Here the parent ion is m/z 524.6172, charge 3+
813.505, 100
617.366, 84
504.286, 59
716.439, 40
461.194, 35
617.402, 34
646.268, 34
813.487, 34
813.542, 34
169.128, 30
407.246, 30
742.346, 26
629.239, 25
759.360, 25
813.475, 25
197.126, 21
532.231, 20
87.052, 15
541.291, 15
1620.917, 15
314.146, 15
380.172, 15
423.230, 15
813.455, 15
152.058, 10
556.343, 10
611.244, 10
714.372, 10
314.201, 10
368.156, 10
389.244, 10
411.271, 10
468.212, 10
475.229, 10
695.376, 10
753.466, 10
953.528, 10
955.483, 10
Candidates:
1) M[Oxidation]ANQANIPVITLDR (90%)
PTMs: oxidation on M1 | Monoisotopic mass: 1570.8137 Da | Error: +10.2 ppm | Share of listed intensity explained: 45% | Bond coverage: 7 of 13 | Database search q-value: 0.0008 | Stretches of unproven order: M1-Q4, T11-R14
Ion assignments: [(407.246, "y7^2"), (461.194, "b4"), (504.286, "y4"), (532.231, "b5"), (556.343, "y10^2"), (617.366, "y5"), (629.239, "b6-17"), (646.268, "b6"), (716.439, "y6"), (759.360, "b7"), (813.487, "y7"), (955.483, "b9")]

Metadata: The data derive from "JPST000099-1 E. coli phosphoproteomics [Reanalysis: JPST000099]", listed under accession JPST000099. The material is from Escherichia coli. Sample details: extract: phosphopeptide enrichment. Protease for the digest: trypsin. Measured on TripleTOF 5600.